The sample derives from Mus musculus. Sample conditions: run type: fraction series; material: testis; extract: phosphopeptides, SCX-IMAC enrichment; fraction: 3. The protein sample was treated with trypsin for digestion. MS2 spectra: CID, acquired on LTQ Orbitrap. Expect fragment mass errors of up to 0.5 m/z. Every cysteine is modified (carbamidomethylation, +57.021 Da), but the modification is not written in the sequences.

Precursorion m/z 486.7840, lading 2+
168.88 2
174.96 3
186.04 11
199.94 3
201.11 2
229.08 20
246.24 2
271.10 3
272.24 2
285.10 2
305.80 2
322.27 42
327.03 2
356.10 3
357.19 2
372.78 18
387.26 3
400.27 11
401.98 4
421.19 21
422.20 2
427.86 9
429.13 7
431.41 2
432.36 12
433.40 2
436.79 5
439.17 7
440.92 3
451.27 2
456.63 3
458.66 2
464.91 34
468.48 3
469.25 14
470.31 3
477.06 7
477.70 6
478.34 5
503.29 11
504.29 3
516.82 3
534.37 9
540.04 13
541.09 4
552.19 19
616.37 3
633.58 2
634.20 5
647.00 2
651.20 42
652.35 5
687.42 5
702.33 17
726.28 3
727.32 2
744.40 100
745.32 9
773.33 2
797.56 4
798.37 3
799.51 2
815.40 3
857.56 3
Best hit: (+43.01)-GQPLLVFR (confidence 90%)
Monoisotopic mass: 971.5553 Da
Mass error: -1.9 ppm
Intensity explained: 53%
Order not shown by the fragments: G1-Q2, P3-L4
Matched peaks: 174.96 = y1; 229.08 = b2; 322.27 = y2; 372.78 = y6++; 421.19 = y3; 439.17 = b4; 534.37 = y4; 552.19 = b5; 651.20 = b6; 652.35 = b6 13C; 744.40 = y6; 745.32 = y6 13C